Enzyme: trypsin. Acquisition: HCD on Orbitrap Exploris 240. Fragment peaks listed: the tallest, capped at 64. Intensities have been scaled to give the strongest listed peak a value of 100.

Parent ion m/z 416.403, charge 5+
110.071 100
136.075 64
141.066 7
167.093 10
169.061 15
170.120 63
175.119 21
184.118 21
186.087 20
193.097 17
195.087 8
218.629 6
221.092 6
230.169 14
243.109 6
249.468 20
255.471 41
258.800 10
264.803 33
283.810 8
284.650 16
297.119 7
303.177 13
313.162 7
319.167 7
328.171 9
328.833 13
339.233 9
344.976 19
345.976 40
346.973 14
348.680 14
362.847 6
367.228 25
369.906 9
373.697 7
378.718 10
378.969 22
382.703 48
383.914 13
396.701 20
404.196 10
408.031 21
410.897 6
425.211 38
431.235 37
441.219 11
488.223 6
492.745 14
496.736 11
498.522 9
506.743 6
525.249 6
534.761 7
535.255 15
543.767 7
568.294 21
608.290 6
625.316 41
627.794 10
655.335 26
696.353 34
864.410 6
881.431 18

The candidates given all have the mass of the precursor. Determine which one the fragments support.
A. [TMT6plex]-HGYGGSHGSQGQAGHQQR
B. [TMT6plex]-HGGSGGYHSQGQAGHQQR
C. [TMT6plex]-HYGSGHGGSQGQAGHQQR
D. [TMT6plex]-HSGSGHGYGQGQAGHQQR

(D)
Counting the matched b and y ions gives 15 for A, 15 for B, 16 for C and 22 for D.

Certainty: 99%
Fragment ions: 110.071 = immonium H, 136.075 = immonium Y, 167.093 = internal GH-CO, 175.119 = y1, 184.118 = b1^2, 186.087 = internal GQ, 193.097 = internal GY-CO, 195.087 = internal GH, 218.629 = b2-H2O^2, 221.092 = internal GY, 230.169 = cleaved tag, 243.109 = internal GQG, 264.803 = b6^3, 283.810 = b7^3, 284.650 = y4^2, 303.177 = y2, 313.162 = y5^2, 319.167 = b5-H2O^2, 328.171 = b5^2, 339.233 = a1, 348.680 = y6^2, 367.228 = b1, 396.701 = b6^2, 404.196 = y7-NH3^2, 425.211 = b7^2, 431.235 = y3, 441.219 = y8^2, 496.736 = y9-NH3^2, 506.743 = b8^2, 525.249 = y10-NH3^2, 535.255 = b9^2, 568.294 = y4, 608.290 = y5-NH3, 625.316 = y5, 627.794 = b11^2, 655.335 = b5, 696.353 = y6, 864.410 = y8-NH3, 881.431 = y8